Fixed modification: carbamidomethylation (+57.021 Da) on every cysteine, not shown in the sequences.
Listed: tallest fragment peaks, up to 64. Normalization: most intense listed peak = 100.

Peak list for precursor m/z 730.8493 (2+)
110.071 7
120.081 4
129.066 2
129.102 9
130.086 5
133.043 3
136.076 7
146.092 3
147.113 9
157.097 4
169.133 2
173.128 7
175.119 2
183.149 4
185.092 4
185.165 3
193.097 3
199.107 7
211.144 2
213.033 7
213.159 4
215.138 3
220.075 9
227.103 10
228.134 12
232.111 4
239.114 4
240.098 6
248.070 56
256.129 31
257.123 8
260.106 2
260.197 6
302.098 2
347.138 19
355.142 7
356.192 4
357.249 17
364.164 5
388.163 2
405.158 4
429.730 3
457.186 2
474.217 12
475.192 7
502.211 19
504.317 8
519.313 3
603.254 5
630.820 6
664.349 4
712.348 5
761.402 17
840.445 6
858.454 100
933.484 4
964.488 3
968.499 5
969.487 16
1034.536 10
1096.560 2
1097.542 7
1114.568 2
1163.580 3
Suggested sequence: SCVQQPPCFPLK (0.90)
Elemental formula: C64H101N17O18S2 | Calculated monoisotopic mass: 1459.6952 Da | Precursor error: -7.6 ppm | Matched intensity: 68% | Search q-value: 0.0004 | Precursor neutral mass: 1459.684 Da | Specificity: one end was not made by the enzyme | Order not shown by the fragments: S1-C2
Peak labels:
120.081  immonium F
129.102  y1-H2O
130.086  y1-NH3
133.043  immonium C(cam)
147.113  y1
183.149  internal PL-CO
211.144  internal PL
220.075  a2
228.134  internal VQ
232.111  internal CV-CO
248.070  b2
257.123  internal QQ
260.106  internal CV
260.197  y2
347.138  b3
355.142  internal PPC
356.192  internal VQQ
357.249  y3
388.163  internal CVQ
405.158  internal PCF
429.730  y7++
457.186  b4-H2O
475.192  b4
502.211  internal PPCF
504.317  y4
603.254  b5
664.349  y5
712.348  internal PPCFPL
761.402  y6
858.454  y7
969.487  y8-NH3
1097.542  y9-NH3
1114.568  y9

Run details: Taxon: Homo sapiens. The sample: material: sputum. Protein cleavage by trypsin. Note that the instrument was Q Exactive HF.